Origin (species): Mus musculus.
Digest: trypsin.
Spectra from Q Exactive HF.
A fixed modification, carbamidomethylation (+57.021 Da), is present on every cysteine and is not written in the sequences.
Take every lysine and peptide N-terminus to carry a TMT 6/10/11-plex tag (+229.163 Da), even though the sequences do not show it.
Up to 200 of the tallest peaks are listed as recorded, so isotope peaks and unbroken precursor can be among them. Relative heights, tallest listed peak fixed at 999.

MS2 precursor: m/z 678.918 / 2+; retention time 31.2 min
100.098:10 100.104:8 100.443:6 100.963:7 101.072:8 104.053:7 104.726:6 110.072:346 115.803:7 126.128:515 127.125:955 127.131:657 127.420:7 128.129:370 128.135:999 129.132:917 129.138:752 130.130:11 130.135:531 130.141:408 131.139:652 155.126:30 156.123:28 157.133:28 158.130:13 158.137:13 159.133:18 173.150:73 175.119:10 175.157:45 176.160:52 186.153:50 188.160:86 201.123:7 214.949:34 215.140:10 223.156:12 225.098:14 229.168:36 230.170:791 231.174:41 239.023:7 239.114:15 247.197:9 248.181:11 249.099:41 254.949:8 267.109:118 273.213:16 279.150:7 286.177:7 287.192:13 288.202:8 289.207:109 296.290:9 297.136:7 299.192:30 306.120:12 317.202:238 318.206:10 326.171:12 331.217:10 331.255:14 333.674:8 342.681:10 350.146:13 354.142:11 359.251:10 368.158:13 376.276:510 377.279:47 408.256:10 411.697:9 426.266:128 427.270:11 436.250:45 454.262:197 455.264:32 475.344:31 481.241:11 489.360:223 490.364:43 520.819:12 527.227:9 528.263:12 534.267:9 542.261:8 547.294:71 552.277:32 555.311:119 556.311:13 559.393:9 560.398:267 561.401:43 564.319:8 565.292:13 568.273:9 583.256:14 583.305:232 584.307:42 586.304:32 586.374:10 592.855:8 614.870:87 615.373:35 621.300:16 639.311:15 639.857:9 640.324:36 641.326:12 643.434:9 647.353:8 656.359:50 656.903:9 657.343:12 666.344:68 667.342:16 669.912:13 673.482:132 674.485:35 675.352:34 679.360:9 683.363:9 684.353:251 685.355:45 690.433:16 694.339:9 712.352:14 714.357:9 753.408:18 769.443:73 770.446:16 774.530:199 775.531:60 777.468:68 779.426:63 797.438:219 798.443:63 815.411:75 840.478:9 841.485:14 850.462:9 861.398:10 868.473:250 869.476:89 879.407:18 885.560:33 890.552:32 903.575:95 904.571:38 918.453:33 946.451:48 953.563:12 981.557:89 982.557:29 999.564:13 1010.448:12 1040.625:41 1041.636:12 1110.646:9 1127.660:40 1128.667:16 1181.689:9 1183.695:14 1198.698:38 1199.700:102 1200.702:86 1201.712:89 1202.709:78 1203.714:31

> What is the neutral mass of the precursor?
Multiplying (m/z − 1.00728) by 2 gives a neutral mass of 1355.821 Da.

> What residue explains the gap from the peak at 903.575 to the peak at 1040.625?
It works out to 137.050, which fits histidine (H) (residue mass 137.059).

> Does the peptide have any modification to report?
Modifications to report: none.

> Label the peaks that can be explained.
376.276 -> y(1), 489.360 -> y(2), 560.398 -> y(3), 673.482 -> y(4), 774.530 -> y(5), 903.575 -> y(6), 1040.625 -> y(7), 520.819 -> y(7)++, 317.202 -> b(1), 454.262 -> b(2), 583.305 -> b(3), 684.353 -> b(4), 342.681 -> b(4)++, 797.438 -> b(5), 868.473 -> b(6), 981.557 -> b(7), 359.251 -> y(1)-NH3, 885.560 -> y(6)-H2O, 436.250 -> b(2)-H2O, 565.292 -> b(3)-H2O, 666.344 -> b(4)-H2O, 333.674 -> b(4)-H2O++, 779.426 -> b(5)-H2O, 850.462 -> b(6)-H2O, 289.207 -> a(1), 426.266 -> a(2), 555.311 -> a(3), 656.359 -> a(4), 769.443 -> a(5), 840.478 -> a(6), 953.563 -> a(7), 669.912 -> prec-H2O++, 215.140 -> internal TL, 239.114 -> internal HE-CO, 249.099 -> internal HE-H2O, 267.109 -> internal HE, 286.177 -> internal TLA, 350.146 -> internal HET-H2O, 368.158 -> internal HET, 481.241 -> internal HETL, 110.072 -> immonium H, 230.170 -> tag ion, 126.128 -> reporter ion, 127.125 -> reporter ion, 127.131 -> reporter ion, 128.129 -> reporter ion, 128.135 -> reporter ion, 129.132 -> reporter ion, 129.138 -> reporter ion, 130.130 -> reporter ion, 130.135 -> reporter ion, 130.141 -> reporter ion, 131.139 -> reporter ion, 231.174 -> tag ion isotope, 318.206 -> b(1) isotope, 377.279 -> y(1) isotope, 427.270 -> a(2) isotope, 455.264 -> b(2) isotope, 490.364 -> y(2) isotope, 556.311 -> a(3) isotope, 561.401 -> y(3) isotope, 584.307 -> b(3) isotope, 667.342 -> b(4)-H2O isotope, 674.485 -> y(4) isotope, 685.355 -> b(4) isotope, 770.446 -> a(5) isotope, 775.531 -> y(5) isotope, 798.443 -> b(5) isotope, 869.476 -> b(6) isotope, 904.571 -> y(6) isotope, 982.557 -> b(7) isotope, 1041.636 -> y(7) isotope

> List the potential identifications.
SHETLAIK
Confidence: confident, 99%
Another precursor seems to contribute: TTDQMGM[+15.9949]HISSQVK [z=3] - 475.344 -> y(2), 547.294 -> b(3), 675.352 -> b(4), 690.433 -> y(4), 777.468 -> y(5), 890.552 -> y(6), 1010.448 -> b(7)